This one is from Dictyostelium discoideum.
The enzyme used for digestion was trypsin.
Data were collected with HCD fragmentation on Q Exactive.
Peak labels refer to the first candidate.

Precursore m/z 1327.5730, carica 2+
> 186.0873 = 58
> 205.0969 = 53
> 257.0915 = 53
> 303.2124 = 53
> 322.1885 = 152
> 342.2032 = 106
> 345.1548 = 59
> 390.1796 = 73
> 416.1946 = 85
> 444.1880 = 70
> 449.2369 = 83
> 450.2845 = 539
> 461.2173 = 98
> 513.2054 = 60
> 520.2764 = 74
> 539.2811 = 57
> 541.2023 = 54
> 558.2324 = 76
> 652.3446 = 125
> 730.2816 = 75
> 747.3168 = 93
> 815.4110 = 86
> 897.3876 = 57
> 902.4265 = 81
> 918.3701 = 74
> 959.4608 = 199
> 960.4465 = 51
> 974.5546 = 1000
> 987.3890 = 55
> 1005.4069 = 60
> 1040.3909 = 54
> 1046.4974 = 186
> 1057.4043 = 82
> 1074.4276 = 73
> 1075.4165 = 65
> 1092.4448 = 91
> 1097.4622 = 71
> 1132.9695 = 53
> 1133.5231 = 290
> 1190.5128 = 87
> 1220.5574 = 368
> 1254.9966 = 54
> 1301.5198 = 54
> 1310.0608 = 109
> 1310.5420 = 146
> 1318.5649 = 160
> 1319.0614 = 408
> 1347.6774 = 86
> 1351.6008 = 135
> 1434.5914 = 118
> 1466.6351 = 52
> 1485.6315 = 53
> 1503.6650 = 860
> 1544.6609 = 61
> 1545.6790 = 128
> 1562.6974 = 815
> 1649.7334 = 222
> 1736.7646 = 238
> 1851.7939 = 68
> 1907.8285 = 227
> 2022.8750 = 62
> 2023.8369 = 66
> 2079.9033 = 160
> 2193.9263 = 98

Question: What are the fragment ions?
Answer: 303.2124 y2 +RK, 450.2845 y3 +F, 652.3446 y5 +SD, 815.4110 y6 +Y, 959.4608 y8 +GS, 1046.4974 y9 +S, 1133.5231 y10 +S, 1220.5574 y11 +S, 1351.6008 y12 +M, 1562.6974 y14 +PN, 1649.7334 y15 +S, 1736.7646 y16 +S, 1907.8285 y18 +GN, 2022.8750 y19 +N[Deamidated], 2079.9033 y20 +G, 2193.9263 y21 +N, 1097.4622 y21 2+, 1132.9695 y22 2+ +A, 205.0969 b2 +FG, 390.1796 b4 +AN, 461.2173 b5 +A, 747.3168 b8 +NGN[Deamidated], 918.3701 b10 +GN, 1005.4069 b11 +S, 1092.4448 b12 +S, 1434.5914 b15 +PNM, 1545.6790 y14-NH3, 444.1880 b5-NH3, 558.2324 b6-NH3, 730.2816 b8-NH3, 987.3890 b11-H2O, 1074.4276 b12-H2O, 1075.4165 b12-NH3, 1318.5649 precursor-H2O 2+, 1319.0614 precursor-NH3 2+, 186.0873 internal AN

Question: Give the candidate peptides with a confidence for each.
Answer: FGANANGN[Deamidated]GNSSPNMSSSGSYSDFRK
Chance of being right: 90%
Could also be: FGANAN[Deamidated]GNGNSSPNMSSSGSYSDFRK, 5%